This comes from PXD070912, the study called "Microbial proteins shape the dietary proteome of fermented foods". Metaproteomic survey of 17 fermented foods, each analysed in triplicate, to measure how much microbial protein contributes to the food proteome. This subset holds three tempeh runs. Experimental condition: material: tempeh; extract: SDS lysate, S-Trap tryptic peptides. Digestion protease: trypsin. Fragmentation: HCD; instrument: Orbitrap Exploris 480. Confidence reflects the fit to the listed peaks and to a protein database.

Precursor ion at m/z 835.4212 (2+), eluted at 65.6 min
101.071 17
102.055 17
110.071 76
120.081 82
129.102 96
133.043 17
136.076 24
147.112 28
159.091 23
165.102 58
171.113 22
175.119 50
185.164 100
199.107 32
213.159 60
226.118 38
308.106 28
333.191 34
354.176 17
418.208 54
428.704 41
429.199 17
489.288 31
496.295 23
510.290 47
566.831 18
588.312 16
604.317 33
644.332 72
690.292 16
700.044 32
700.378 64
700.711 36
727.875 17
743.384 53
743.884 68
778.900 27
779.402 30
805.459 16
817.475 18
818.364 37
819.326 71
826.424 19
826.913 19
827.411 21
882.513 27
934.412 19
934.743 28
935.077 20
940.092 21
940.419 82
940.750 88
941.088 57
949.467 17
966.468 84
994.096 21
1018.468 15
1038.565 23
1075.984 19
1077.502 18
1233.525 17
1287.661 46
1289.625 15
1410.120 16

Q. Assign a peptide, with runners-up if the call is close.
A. {"(+42.01)-AAPTPIQKTEEEWK": 0.99}

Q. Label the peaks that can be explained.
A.
147.11 y1
333.19 y2
949.47 y7
1287.66 y10
644.33 y10++
743.38 y12++
778.90 y13++
129.10 y1-H2O
826.42 prec-H2O++
826.91 prec-NH3++
101.07 immonium Q
102.06 immonium E
159.09 immonium W
743.88 y12++ 13C
779.40 y13++ 13C
827.41 prec-NH3++ 13C

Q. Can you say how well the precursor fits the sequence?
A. That is an error of -4.8 ppm, since the calculated m/z is 835.4252.

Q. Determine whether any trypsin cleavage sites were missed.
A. 1 (after K8).